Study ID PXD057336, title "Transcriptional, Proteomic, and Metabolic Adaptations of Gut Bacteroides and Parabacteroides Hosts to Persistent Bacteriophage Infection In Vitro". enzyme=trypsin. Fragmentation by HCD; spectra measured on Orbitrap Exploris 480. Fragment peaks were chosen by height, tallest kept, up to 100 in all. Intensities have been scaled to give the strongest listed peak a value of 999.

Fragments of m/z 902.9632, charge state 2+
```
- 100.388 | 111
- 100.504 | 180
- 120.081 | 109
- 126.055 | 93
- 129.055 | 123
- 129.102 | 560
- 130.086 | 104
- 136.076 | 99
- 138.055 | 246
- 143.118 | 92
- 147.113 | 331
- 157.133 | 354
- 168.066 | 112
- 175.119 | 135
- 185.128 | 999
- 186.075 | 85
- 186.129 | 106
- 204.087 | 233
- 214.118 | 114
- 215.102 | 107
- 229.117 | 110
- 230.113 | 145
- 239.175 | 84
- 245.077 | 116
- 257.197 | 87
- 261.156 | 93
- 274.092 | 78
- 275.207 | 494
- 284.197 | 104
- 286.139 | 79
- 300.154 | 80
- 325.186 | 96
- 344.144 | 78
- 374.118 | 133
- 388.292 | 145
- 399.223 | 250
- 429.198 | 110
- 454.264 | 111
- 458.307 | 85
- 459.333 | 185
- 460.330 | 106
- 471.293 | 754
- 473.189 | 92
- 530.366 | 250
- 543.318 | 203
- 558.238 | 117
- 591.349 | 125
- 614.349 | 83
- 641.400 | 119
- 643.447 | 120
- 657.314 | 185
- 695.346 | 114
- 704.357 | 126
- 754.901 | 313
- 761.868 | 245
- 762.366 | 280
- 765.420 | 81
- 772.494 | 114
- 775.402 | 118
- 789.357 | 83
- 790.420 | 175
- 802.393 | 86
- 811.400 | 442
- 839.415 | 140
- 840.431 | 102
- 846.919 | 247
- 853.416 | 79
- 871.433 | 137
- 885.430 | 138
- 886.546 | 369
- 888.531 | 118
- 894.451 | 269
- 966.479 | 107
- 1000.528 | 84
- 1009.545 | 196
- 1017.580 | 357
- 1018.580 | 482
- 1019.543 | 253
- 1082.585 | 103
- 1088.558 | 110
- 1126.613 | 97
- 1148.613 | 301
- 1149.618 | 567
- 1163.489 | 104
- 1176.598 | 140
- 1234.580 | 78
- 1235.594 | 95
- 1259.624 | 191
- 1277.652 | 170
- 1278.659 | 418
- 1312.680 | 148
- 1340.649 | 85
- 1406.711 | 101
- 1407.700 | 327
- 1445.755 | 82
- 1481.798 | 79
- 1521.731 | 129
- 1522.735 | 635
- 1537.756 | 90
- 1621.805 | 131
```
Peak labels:
| m/z | ion |
|---|---|
| 147.113 | y1 +K |
| 275.207 | y2 +K |
| 388.292 | y3 +I |
| 459.333 | y4 +A |
| 530.366 | y5 +A |
| 643.447 | y6 +I |
| 772.494 | y7 +E |
| 886.546 | y8 +N |
| 1017.580 | y9 +M |
| 1148.613 | y10 +M |
| 1277.652 | y11 +E |
| 1406.711 | y12 +E |
| 1521.731 | y13 +D |
| 185.128 | b2 +LA |
| 284.197 | b3 +V |
| 399.223 | b4 +D |
| 657.314 | b6 +EE |
| 129.102 | y1-H2O |
| 130.086 | y1-NH3 |
| 257.197 | y2-H2O |
| 695.346 | y12-NH3++ |
| 802.393 | y14-NH3++ |
| 157.133 | a2 |
| 894.451 | precursor-NH3++ |
| 286.139 | int. AVD |
| 344.144 | int. VDE |
| 374.118 | int. DEE |
| 473.189 | int. VDEE |
| 186.129 | b2 isotope |
First choice: LAVDEEMMNEIAAIKK (confidence 99%)
Chemical formula: C77H133N19O26S2; Calculated mass: 1803.9111 Da; Explained intensity: 36%; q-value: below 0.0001; From protein: Signal recognition particle protein (ffh, A0A139KM24); Protein's organism: Bacteroides intestinalis; Neutral mass: 1803.912 Da; Stretches of unproven order: L1-A2